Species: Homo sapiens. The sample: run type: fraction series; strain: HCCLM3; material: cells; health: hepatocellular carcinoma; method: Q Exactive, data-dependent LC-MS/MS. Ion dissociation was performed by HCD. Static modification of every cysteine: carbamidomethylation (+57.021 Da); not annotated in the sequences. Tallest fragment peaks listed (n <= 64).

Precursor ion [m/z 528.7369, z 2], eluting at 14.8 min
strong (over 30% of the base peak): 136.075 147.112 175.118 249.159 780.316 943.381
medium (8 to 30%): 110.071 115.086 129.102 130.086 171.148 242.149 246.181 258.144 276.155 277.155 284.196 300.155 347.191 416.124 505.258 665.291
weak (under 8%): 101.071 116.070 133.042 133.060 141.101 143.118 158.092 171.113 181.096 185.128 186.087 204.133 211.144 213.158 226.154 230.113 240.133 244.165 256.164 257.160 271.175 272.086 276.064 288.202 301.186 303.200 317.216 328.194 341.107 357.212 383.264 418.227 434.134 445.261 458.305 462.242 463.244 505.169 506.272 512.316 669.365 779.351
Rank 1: IYDCSAAEK
Reliability: 99%
Mods: only the fixed ones; Formula: C44H69N11O17S; Share of listed intensity explained: 58%; Backbone bonds with an ion: 8 of 8; Taxon: Homo sapiens; Order not shown by the fragments: none
Matched peaks:
147.112	y1+
276.155	y2+
347.191	y3+
418.227	y4+
505.258	y5+
665.291	y6+
780.316	y7+
943.381	y8+
277.155	b2+
129.102	y1-H2O+
130.086	y1-NH3+
258.144	y2-H2O+
249.159	a2+
230.113	internal SAA
276.064	internal DC
434.134	internal DCSA
133.042	Imm-C(cam)
136.075	Imm-Y